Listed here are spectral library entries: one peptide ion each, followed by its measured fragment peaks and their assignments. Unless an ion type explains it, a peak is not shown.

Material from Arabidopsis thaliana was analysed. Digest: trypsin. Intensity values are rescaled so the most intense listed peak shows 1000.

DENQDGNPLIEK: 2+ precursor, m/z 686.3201
147.1134 : 272 y1
217.0833 : 409 a2
245.0770 : 347 b2
258.1455 : 416 y2-H2O
276.1559 : 281 y2
389.2394 : 200 y3
599.3766 : 871 y5
770.4408 : 583 y7
885.4689 : 1000 y8
1013.5302 : 350 y9
1127.5812 : 274 y10
Conf.: confident, 99%